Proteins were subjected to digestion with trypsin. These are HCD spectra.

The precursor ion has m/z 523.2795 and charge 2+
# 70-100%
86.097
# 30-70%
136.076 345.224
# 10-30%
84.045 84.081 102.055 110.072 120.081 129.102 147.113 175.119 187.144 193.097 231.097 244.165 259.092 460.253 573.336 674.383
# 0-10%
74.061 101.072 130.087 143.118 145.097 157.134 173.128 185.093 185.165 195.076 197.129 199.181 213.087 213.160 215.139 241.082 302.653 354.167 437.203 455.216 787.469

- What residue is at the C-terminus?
  The residue is arginine (R).

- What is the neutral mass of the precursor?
  1044.544 Da, obtained as 2 × (m/z − 1.00728).

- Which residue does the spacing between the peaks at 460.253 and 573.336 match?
  Gap of 113.083 observed, consistent with residue mass 113.084 for leucine or isoleucine (L/I).

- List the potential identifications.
  EELTLDGIR
Posterior probability: 0.99

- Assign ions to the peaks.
  175.119 -> y1 | 345.224 -> y3 | 460.253 -> y4 | 573.336 -> y5 | 674.383 -> y6 | 787.469 -> y7 | 259.092 -> b2 | 241.082 -> b2-H2O | 354.167 -> b3-H2O | 455.216 -> b4-H2O | 102.055 -> a1 | 231.097 -> a2 | 187.144 -> int. LT-CO | 197.129 -> int. LT-H2O | 215.139 -> int. LT | 74.061 -> imm. T | 84.045 -> imm. E-H2O | 86.097 -> imm. L/I